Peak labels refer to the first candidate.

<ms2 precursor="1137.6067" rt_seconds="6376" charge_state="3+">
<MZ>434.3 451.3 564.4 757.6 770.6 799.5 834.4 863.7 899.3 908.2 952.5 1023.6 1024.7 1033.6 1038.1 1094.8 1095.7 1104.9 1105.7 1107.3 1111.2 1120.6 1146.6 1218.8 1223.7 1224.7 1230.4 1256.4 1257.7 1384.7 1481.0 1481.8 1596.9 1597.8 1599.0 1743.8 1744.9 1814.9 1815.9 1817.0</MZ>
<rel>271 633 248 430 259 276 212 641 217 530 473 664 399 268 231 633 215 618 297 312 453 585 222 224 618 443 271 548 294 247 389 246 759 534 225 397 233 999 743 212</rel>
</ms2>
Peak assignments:
451.3  y(1) +K[TMTpro]
564.4  y(2) +I
952.5  y(5) +C[Carbamidomethyl]DL
1023.6  y(6) +A
1223.7  y(8) +SI
1596.9  y(11) +PYI
834.4  y(12)^2+ +A
434.3  b(1) +[TMTpro]-E
1384.7  b(10)
1743.8  b(13) +ETE
1814.9  b(14) +A
908.2  b(14)^2+
1038.1  b(16)^2+ +PY
1094.8  b(17)^2+ +I
1230.4  b(20)^2+ +SIA
1481.0  b(24)^2+
863.7  b(13)-H2O^2+
899.3  y(13)^2+ or b(14)-H2O^2+
1024.7  y(6) isotope
1224.7  y(8) isotope
1597.8  y(11) isotope
1744.9  b(13) isotope
1815.9  b(14) isotope
Suggested sequence: [TMTpro]-EPENINAALQETEAPYISIAC[Carbamidomethyl]DLIK[TMTpro]
Posterior probability: 90%
Modified residues: a TMTpro tag on the N-terminus, carbamidomethylation on C21 and a TMTpro tag on K25
Chemical formula: C138[13C]14H246N32[15N]4O49S
Calculated mass: 3409.7936 Da
Precursor error: +1.4 ppm
Matched intensity: 65%
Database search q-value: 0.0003
From protein: Reticulon-4 (RTN4, Q9NQC3)
Residues: 679-703
Observed mass: 3409.798 Da
Stretches of unproven order: P2-Q10, E11-E13, P15-Y16, S18-I19, C21-L23

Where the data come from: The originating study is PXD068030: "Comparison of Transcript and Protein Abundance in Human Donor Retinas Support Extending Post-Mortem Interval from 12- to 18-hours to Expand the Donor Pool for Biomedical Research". Organism: Homo sapiens. Experimental condition: material: retina (macular punch inferior to fovea); mixed in multiplex: post-mortem interval 12 h and 18 h, 7 donors; fraction: high pH fraction 25% acetonitrile. Enzymatic digestion was performed using trypsin. Instrument and fragmentation method: Orbitrap Eclipse, CID. Fragments were measured at unit resolution, so match them within 0.5 m/z.